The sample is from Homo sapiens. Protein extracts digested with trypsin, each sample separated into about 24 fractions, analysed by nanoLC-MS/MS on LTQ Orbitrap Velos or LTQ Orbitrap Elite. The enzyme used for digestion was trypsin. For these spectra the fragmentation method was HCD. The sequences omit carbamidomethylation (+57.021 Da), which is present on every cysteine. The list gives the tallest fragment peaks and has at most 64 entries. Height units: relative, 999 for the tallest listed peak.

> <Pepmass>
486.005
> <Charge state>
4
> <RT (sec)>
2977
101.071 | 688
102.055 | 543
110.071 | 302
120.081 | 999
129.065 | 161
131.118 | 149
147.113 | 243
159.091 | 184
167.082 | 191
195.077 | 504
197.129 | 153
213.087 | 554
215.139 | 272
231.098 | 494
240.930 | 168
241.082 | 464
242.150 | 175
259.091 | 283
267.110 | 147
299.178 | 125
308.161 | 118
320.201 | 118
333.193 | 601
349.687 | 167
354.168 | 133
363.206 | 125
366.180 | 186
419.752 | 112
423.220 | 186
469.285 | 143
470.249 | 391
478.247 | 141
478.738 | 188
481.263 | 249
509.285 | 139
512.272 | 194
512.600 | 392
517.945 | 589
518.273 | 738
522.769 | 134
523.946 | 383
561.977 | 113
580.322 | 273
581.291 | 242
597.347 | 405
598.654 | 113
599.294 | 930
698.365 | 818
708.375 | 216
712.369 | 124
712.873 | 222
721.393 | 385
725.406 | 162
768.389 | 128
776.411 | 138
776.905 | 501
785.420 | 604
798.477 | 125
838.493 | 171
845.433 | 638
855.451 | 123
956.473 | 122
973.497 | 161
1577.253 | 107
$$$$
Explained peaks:
  147.113 y1
  333.193 y2
  470.249 y3
  599.294 y4
  698.365 y5
  349.687 y5^2
  845.433 y6
  423.220 y6^2
  973.497 y7
  522.769 y8^2
  721.393 y11^2
  481.263 y11^3
  785.420 y12^2
  523.946 y12^3
  259.091 b2
  581.291 y4-18
  956.473 y7-17
  478.247 y7-18^2
  478.738 y7-17^2
  712.873 y11-17^2
  776.411 y12-18^2
  776.905 y12-17^2
  241.082 b2-18
  354.168 b3-18
  102.055 a1
  231.098 a2
  242.150 internal IQ
  267.110 internal EH
  366.180 internal VEH
  101.071 immonium Q
  110.071 immonium H
  120.081 immonium F
  159.091 immonium W
Best hit: EEIQQRLAQFVEHWK
Match confidence: very strong
PTMs: none; Monoisotopic mass: 1939.9904 Da; Precursor neutral mass: 1939.991 Da; Residues whose order the peaks leave open: Q5-L7